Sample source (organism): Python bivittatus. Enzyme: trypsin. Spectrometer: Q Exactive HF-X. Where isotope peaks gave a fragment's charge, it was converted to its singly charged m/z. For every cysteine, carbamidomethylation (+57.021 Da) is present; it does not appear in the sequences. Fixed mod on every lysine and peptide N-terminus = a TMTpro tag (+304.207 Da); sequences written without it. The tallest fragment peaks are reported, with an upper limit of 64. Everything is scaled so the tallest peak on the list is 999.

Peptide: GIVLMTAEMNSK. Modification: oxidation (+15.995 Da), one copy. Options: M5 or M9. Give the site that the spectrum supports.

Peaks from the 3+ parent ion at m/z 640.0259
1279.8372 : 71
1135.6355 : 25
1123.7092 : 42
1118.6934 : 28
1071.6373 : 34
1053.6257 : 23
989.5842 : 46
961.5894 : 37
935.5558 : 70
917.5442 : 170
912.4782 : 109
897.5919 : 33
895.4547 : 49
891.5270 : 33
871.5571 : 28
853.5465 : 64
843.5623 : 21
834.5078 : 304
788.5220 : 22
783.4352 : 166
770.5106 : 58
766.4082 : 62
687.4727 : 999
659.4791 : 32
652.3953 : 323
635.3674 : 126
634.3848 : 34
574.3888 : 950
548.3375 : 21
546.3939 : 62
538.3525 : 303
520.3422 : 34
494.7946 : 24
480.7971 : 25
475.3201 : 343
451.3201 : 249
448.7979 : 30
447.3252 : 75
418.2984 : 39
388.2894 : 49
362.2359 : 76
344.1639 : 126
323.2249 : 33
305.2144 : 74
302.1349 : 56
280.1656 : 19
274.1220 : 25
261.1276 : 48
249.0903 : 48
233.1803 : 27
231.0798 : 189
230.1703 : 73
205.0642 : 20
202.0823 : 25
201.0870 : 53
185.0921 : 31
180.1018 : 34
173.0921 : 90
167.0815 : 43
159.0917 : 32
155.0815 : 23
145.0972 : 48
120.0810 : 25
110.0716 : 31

M5 is the site: GIVLM[Oxidation]TAEMNSK. On the basis of y4+ at 783.4352, b5+ at 834.5078 and y5+ at 912.4782, the site that fits is M5, not M9.

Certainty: very strong
Peak identities: 451.32 y1+; 538.35 y2+; 652.40 y3+; 783.44 y4+; 912.48 y5+; 362.24 b1+; 475.32 b2+; 574.39 b3+; 687.47 b4+; 834.51 b5+; 935.56 b6+; 1135.64 b8+; 520.34 y2-H2O+; 634.38 y3-H2O+; 635.37 y3-NH3+; 766.41 y4-NH3+; 895.45 y5-NH3+; 770.51 b5-CH4SO+; 871.56 b6-CH4SO+; 917.54 b6-H2O+; 1071.64 b8-CH4SO+; 447.33 a2+; 546.39 a3+; 659.48 a4+; 145.10 int TA-CO; 155.08 int TA-H2O; 173.09 int TA; 201.09 int AE; 202.08 int NS; 231.08 int M[Oxidation]T-H2O; 249.09 int M[Oxidation]T; 261.13 int LM[Oxidation]; 302.13 int TAE; 305.21 whole tag